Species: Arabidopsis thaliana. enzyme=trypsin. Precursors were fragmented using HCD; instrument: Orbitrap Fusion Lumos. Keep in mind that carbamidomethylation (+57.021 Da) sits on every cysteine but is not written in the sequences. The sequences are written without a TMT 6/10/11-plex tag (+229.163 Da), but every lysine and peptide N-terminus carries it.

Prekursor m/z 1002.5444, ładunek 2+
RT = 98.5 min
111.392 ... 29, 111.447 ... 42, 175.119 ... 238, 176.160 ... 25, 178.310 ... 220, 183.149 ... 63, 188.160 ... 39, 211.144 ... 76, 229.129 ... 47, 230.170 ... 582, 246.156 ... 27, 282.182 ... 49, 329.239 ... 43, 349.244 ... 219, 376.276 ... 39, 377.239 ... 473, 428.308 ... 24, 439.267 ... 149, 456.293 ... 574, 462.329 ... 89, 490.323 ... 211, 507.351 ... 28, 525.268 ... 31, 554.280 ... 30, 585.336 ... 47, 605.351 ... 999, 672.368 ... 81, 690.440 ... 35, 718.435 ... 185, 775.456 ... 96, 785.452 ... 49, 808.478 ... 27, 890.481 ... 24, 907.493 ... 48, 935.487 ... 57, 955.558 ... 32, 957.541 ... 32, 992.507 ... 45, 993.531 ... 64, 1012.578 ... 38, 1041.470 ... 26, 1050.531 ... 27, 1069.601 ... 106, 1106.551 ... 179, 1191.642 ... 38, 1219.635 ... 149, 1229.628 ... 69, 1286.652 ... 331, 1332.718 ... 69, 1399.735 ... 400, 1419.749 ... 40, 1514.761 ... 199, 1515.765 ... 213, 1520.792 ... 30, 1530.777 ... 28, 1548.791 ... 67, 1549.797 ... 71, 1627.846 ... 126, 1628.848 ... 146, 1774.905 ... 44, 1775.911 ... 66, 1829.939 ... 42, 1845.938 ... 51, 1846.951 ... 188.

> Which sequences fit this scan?
FIDIGCGGGLLSEPLAR
Certainty: confident, 99%

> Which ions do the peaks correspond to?
175.119  y1
183.149  int. PL-CO
211.144  int. PL
229.129  y2-NH3
230.170  cleaved tag
246.156  y2
282.182  int. PLA
349.244  a1
377.239  b1
439.267  y4-NH3
456.293  y4
462.329  a2
490.323  b2
585.336  y5
605.351  b3
672.368  y6
690.440  a4
718.435  b4
775.456  b5
785.452  y7
907.493  a6
935.487  b6
955.558  y9
992.507  b7
993.531  prec-H2O++
1012.578  y10
1069.601  y11
1106.551  b9
1191.642  a10
1219.635  b10
1229.628  y12
1286.652  y13
1332.718  b11
1399.735  y14
1419.749  b12
1514.761  y15
1515.765  y15 iso1
1520.792  a13
1530.777  b13-H2O
1548.791  b13
1549.797  b13 iso1
1627.846  y16
1628.848  y16 iso1

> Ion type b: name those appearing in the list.
b1, b2, b3, b4, b5, b6, b7, b9, b10, b11, b12 and b13.